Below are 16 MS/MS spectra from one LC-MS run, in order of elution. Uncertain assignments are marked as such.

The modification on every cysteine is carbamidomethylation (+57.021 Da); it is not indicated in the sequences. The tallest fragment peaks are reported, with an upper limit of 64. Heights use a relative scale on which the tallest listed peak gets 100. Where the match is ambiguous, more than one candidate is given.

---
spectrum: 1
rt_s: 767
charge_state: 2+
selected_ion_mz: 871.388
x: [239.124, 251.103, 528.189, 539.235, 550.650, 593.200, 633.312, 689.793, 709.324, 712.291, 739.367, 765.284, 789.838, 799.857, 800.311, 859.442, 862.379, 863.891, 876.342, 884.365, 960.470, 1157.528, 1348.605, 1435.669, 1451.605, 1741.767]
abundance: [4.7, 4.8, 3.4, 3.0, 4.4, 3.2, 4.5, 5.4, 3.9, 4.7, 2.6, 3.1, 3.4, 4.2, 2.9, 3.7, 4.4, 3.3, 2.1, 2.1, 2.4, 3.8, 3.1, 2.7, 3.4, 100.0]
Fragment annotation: no ion series assigned
Assignment: unidentified
Measured neutral mass: 1740.761 Da

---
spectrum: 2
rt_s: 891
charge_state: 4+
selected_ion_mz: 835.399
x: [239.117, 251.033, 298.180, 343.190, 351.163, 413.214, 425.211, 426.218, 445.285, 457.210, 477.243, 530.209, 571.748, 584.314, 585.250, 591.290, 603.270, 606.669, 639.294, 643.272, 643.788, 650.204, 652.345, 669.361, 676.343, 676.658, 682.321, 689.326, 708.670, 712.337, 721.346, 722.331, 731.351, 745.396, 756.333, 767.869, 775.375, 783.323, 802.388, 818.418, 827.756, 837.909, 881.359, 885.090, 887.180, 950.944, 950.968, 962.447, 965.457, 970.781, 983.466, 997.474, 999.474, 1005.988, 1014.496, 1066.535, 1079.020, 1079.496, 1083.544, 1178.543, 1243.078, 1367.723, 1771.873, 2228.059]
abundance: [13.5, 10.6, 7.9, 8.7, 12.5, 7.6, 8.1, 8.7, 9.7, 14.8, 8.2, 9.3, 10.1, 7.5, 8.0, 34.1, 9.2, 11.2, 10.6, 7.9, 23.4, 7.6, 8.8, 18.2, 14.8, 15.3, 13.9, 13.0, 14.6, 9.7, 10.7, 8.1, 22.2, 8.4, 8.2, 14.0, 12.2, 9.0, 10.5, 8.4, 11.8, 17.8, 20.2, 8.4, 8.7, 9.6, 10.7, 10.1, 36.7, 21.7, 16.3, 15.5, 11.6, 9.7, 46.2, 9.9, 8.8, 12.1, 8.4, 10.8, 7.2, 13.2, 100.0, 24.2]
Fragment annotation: 445.29 = y4, 962.45 = y9, 731.35 = y15^2, 802.39 = y17^2, 837.91 = y18^2, 1771.87 = y19, 591.29 = y19^3, 1014.50 = y21^2, 676.66 = y21^3, 1079.02 = y22^2, 2228.06 = y23, 1178.54 = y25^2, 1243.08 = y26^2, 999.47 = y32^3, 669.36 = b8, 983.47 = b11, 722.33 = y15-18^2, 1005.99 = y21-17^2, 965.46 = b11-18
Assignment: LSAASPAAGQEGAAEQQPAAAAEGGGKDSAEDKAAR
Estimated confidence: 90%
Calculated mass: 3337.5771 Da
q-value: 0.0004
Measured neutral mass: 3337.567 Da
Stretches of unproven order: L1-A4, S5-A8, G9-Q10, G12-A13, A22-K27, D28-D32, K33-R36

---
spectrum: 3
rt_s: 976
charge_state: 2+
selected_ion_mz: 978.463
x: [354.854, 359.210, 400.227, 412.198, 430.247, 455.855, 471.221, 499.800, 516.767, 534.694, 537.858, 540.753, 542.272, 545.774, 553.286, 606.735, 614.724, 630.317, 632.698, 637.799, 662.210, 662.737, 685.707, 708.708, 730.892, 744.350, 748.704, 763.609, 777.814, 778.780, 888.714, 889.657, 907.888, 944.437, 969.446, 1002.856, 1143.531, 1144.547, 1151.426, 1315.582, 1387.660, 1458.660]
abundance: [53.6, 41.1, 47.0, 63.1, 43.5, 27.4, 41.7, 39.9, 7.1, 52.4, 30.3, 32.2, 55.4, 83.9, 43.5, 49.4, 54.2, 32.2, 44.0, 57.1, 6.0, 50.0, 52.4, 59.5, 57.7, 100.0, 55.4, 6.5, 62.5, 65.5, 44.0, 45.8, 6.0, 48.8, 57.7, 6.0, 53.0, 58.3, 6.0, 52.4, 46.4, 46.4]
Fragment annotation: 630.32 = y6, 944.44 = y10, 1143.53 = y13, 1315.58 = y15, 969.45 = precursor-18^2
Assignment: AVDAAAAAGDGAAAEGGAEAPSR
Estimated confidence: 90%
Calculated mass: 1954.8981 Da
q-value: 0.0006
Measured neutral mass: 1954.911 Da
Stretches of unproven order: A1-A8, G9-D10, G11-A13, A14-G17, A18-R23

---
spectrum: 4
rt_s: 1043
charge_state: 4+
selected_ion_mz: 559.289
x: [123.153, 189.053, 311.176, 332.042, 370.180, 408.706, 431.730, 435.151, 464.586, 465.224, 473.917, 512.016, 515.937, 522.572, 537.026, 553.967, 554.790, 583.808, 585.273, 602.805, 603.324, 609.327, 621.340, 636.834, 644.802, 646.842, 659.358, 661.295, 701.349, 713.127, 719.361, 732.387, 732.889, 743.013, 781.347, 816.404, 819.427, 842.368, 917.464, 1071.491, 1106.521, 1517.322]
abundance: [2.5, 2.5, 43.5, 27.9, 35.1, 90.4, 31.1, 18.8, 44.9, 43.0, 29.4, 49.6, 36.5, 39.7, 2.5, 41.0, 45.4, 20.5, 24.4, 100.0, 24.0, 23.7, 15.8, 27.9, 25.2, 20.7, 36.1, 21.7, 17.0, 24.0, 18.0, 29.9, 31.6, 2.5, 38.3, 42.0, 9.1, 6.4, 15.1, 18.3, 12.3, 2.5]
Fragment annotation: 719.36 = y7, 816.40 = y8, 408.71 = y8^2, 917.46 = y9, 621.34 = b5, 311.18 = b5^2, 602.81 = b11^2, 659.36 = b12^2, 701.35 = y7-18, 554.79 = precursor-18^4
Assignment: VIRHDPEQTAGITPETAEAAK
Estimated confidence: 90%
Calculated mass: 2233.1339 Da
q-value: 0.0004
Measured neutral mass: 2233.127 Da
Stretches of unproven order: V1-D5, P6-G11, E15-K21

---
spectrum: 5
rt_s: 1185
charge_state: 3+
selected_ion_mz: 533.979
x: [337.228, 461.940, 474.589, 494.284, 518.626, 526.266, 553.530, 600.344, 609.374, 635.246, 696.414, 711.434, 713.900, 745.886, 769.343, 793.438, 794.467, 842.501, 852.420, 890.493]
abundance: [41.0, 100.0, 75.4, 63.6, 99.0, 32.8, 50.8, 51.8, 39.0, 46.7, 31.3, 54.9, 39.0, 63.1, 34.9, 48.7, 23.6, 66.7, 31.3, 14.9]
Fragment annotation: 696.41 = y8, 890.49 = y10, 609.37 = b7
Assignment: AGAKPALTPPPPAAAAAK
Estimated confidence: 60%
Measured neutral mass: 1598.915 Da

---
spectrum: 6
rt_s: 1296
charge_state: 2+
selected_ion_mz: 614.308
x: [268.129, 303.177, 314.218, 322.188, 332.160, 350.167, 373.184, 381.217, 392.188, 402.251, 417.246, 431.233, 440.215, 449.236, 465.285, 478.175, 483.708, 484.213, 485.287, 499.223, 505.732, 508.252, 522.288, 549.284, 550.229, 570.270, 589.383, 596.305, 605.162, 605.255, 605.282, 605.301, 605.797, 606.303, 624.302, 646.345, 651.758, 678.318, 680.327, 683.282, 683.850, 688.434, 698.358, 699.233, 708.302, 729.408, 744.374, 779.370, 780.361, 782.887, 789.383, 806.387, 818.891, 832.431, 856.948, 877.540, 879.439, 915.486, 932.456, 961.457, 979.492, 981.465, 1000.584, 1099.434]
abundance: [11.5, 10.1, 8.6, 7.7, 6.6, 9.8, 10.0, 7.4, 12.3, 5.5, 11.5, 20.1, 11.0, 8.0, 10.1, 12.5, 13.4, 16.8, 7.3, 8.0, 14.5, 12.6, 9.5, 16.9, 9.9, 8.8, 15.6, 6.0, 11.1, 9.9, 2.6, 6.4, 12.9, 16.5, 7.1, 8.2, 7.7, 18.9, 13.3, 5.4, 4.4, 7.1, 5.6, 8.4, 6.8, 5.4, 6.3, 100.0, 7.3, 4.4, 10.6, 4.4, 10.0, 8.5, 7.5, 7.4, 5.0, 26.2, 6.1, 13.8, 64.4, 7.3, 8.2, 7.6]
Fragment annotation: no ion series assigned
Assignment: none found
Measured neutral mass: 1226.601 Da

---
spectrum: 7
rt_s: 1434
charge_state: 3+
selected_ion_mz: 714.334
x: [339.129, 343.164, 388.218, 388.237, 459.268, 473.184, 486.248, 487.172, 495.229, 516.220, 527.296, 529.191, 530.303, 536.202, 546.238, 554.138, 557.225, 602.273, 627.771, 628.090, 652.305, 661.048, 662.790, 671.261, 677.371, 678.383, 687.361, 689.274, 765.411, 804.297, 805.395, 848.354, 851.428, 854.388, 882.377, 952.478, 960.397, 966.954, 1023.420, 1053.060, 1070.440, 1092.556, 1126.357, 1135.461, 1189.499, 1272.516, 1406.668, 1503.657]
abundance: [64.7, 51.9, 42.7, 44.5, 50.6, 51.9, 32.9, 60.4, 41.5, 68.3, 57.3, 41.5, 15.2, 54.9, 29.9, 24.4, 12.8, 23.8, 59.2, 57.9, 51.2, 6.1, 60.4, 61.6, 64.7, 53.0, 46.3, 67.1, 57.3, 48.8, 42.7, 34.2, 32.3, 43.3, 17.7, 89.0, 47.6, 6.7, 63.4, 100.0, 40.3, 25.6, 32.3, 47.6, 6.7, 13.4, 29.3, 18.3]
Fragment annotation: 388.24 = y4, 459.27 = y5, 530.30 = y6, 677.37 = y7, 851.43 = y9, 952.48 = y10, 343.16 = b4, 602.27 = b7, 960.40 = b11, 1189.50 = b14, 1092.56 = y12-18, 1406.67 = y16-18, 1070.44 = b13-18, 1272.52 = b15-18
Assignment: DGVAASTDGADAGTTSSFAAGGVR
Estimated confidence: 90%
Calculated mass: 2139.9669 Da
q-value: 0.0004
Measured neutral mass: 2139.980 Da
Stretches of unproven order: D1-A4, A5-T7, D8-D11, A12-T14, G21-R24

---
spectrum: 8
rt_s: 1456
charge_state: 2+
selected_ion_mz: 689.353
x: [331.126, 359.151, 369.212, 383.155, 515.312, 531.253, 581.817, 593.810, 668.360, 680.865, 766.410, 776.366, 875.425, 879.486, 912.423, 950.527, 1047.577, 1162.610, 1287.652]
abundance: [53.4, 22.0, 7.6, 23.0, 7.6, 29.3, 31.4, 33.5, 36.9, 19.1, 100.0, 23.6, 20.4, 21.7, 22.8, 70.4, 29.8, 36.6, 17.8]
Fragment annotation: 766.41 = y8, 879.49 = y9, 950.53 = y10, 1047.58 = y11, 1162.61 = y12, 581.82 = y12^2, 331.13 = b3
Assignment: TNDPAIYAGGSLAK
Estimated confidence: 90%
Calculated mass: 1376.6936 Da
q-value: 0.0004
Measured neutral mass: 1376.691 Da
Stretches of unproven order: T1-N2, Y7-K14

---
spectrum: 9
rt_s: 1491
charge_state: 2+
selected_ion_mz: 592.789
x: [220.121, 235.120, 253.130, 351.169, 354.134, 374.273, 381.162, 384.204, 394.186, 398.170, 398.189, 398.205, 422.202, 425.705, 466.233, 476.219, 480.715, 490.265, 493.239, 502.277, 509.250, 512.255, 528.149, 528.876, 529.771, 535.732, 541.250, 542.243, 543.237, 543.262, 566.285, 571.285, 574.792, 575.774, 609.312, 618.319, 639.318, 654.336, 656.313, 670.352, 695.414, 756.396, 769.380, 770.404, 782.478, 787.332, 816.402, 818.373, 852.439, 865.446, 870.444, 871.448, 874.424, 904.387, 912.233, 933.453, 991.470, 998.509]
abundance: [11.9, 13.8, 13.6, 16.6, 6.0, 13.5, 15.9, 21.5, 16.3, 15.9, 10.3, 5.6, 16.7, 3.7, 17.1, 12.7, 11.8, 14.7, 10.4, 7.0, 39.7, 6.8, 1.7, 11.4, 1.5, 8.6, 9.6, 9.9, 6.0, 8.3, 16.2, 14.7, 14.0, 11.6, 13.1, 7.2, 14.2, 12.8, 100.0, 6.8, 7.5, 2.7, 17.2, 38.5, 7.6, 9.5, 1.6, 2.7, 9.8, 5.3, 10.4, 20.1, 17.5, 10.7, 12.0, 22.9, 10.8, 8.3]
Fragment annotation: 253.13 = y2, 509.25 = y5, 656.31 = y6, 870.44 = y8, 998.51 = y9, 235.12 = y2-18, 852.44 = y8-18, 398.17 = b4-18, 394.19 = internal GAQH, 490.27 = internal QTLF
Assignment: EGQTLFGAQHP
Estimated confidence: 99%
Calculated mass: 1183.5622 Da
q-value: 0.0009
Measured neutral mass: 1183.563 Da
Stretches of unproven order: E1-G2, T4-L5, G7-Q9, H10-P11

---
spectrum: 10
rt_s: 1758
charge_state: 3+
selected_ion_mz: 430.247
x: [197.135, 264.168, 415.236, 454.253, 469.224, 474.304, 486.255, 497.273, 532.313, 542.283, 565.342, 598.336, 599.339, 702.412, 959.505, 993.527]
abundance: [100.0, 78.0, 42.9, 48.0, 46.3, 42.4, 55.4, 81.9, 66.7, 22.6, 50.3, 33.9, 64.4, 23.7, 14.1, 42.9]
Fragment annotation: 474.30 = y5, 702.41 = y7, 993.53 = y10, 497.27 = y10^2
Assignment: PVVSFGDIGKAAK
Estimated confidence: 90%
Calculated mass: 1287.7187 Da
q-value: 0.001
Measured neutral mass: 1287.719 Da
Stretches of unproven order: P1-V3, S4-G6, D7-I8, G9-K13

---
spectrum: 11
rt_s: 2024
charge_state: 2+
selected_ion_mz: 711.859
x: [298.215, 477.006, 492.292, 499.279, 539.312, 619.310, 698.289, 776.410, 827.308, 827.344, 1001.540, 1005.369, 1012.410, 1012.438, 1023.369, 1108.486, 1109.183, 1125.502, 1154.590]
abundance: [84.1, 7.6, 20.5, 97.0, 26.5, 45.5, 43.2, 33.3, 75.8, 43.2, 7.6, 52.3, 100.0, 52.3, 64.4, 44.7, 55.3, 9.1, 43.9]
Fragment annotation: 698.29 = y5, 827.34 = y6, 1012.41 = y8, 1125.50 = y9, 298.22 = b3, 1108.49 = y9-17
Assignment: LAILNAECYAER
Estimated confidence: 90%
Calculated mass: 1421.6973 Da
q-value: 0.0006
Measured neutral mass: 1421.703 Da
Stretches of unproven order: L1-I3, N5-A6, C8-R12

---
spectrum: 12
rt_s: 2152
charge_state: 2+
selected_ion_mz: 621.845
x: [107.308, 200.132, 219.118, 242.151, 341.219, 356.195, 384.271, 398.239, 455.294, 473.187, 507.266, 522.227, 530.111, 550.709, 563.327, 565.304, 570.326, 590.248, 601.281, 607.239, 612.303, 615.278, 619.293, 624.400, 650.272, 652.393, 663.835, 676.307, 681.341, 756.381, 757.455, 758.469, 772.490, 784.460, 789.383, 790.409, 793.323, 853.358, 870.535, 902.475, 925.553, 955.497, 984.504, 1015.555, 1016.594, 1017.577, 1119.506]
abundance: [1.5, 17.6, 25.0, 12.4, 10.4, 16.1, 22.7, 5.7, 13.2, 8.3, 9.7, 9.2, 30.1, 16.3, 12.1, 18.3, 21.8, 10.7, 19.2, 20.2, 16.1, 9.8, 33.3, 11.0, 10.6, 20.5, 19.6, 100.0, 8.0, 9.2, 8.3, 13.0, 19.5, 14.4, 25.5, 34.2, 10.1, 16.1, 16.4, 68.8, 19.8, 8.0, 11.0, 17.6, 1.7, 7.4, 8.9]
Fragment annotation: 522.23 = y5, 619.29 = y6, 676.31 = y7, 789.38 = y8, 902.48 = y9, 1015.56 = y10, 341.22 = b3, 624.40 = b6, 601.28 = y6-18
Assignment: NILLIGPTGCGK
Estimated confidence: 99%
Calculated mass: 1241.6802 Da
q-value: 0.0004
Measured neutral mass: 1241.675 Da
Stretches of unproven order: N1-I2, T8-K12

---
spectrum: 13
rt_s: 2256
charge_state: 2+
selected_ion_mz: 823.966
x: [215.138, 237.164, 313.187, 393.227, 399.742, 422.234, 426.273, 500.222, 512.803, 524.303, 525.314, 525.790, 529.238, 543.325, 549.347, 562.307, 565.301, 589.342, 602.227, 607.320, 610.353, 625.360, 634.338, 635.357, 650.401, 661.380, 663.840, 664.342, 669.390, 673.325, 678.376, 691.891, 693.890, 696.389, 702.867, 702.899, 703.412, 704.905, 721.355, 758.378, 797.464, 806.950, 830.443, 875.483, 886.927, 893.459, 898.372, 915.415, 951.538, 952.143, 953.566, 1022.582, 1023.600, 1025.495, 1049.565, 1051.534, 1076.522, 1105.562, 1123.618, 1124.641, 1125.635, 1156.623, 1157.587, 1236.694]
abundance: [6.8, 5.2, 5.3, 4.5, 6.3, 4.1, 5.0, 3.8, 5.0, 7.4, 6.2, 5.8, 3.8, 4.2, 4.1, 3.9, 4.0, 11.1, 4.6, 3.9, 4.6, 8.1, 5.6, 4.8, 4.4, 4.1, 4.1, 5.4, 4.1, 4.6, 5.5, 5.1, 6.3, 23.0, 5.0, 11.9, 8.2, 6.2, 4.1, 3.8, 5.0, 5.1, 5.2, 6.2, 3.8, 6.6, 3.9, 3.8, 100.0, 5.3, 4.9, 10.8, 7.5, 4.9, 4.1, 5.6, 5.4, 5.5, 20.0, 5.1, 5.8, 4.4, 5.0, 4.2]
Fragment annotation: 797.46 = y7, 951.54 = y9, 1022.58 = y10, 1123.62 = y11, 562.31 = y11^2, 1236.69 = y12, 702.90 = y14^2, 524.30 = b5, 625.36 = b6, 696.39 = b7, 610.35 = y12-17^2, 693.89 = y14-18^2, 678.38 = b7-18, 215.14 = a2
Assignment: ELPALTAPGPGQVQLR
Estimated confidence: 90%
Calculated mass: 1645.9152 Da
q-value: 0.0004
Measured neutral mass: 1645.917 Da
Stretches of unproven order: E1-L2, P3-A4, P8-G9, P10-R16

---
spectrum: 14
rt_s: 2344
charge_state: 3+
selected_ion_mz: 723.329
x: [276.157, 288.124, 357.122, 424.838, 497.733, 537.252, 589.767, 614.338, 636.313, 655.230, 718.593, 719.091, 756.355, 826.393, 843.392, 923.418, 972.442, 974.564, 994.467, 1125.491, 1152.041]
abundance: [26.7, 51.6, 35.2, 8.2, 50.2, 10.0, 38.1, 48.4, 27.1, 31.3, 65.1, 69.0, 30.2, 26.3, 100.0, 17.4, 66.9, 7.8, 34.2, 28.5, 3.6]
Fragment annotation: 276.16 = y2, 756.36 = y6, 843.39 = y7, 972.44 = y8, 537.25 = b5, 636.31 = b6, 923.42 = b9, 994.47 = b10, 497.73 = b10^2, 1125.49 = b11, 589.77 = b12-18^2
Assignment: NLDHGVTGEAMAESFDAFEK
Estimated confidence: 90%
Calculated mass: 2166.9528 Da
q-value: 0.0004
Measured neutral mass: 2166.965 Da
Stretches of unproven order: N1-G5, T7-E9, F15-F18, E19-K20

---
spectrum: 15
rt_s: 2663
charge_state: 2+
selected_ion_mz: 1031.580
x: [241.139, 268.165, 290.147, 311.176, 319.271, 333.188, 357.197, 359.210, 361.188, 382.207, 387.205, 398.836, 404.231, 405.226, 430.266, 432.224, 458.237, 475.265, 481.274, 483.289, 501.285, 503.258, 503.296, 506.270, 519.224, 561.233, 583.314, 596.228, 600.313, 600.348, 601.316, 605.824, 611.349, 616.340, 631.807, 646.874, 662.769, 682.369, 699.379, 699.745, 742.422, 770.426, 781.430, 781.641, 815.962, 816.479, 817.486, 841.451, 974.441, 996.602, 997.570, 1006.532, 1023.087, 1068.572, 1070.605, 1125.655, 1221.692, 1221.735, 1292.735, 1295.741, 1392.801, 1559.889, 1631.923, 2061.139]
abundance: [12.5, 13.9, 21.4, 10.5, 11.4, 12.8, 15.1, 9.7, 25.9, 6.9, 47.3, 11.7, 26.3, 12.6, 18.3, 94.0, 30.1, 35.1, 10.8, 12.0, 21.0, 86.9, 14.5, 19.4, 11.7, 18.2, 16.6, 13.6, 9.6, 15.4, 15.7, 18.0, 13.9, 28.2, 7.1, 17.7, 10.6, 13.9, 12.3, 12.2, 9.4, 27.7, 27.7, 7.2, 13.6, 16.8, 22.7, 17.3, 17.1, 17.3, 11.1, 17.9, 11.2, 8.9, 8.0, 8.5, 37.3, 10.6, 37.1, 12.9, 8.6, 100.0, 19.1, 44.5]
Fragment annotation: 616.34 = y6, 996.60 = y10, 1221.69 = y12, 611.35 = y12^2, 1292.74 = y13, 646.87 = y13^2, 1559.89 = y16, 815.96 = y17^2, 290.15 = b3, 361.19 = b4, 432.22 = b5, 503.26 = b6, 600.31 = b7, 770.43 = b9, 841.45 = b10, 404.23 = a5, 475.27 = a6, 742.42 = a9, 268.17 = internal PAV
Assignment: AFAAAAPAVAPQPALVGELAAR
Estimated confidence: 90%
Calculated mass: 2061.1371 Da
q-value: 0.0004
Measured neutral mass: 2061.145 Da
Stretches of unproven order: A1-A3, A8-V9, P11-Q12, P13-V16, G17-R22

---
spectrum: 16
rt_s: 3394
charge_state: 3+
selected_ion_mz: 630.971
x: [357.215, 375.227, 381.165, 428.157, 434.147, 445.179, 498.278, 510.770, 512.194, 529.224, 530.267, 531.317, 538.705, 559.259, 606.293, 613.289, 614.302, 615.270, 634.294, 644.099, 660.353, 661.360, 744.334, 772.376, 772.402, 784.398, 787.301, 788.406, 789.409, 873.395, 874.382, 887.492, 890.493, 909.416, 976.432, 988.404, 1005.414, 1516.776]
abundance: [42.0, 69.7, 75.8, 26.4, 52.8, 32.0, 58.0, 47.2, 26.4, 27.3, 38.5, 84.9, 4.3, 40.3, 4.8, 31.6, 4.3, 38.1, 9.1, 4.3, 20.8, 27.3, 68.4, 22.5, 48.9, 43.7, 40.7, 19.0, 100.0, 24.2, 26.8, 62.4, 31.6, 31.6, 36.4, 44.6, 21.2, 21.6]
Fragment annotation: 375.23 = y3, 531.32 = y5, 660.35 = y6, 887.49 = y8, 772.40 = y13^2, 445.18 = b4, 744.33 = b6, 873.40 = b7, 357.22 = y3-18
Assignment: EMSPLWEMVQEGVDIK
Estimated confidence: 98%
Calculated mass: 1889.8903 Da
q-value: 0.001
Measured neutral mass: 1889.891 Da
Stretches of unproven order: E1-S3, L5-W6, V9-Q10, G12-V13, D14-K16

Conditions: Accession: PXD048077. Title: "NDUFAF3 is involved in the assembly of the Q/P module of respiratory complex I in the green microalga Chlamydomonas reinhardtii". The material is from Chlamydomonas reinhardtii. Conditions of this sample: material: purified mitochondria; extract: immunoprecipitation eluate. Digestion: trypsin. Source instrument: Q Exactive.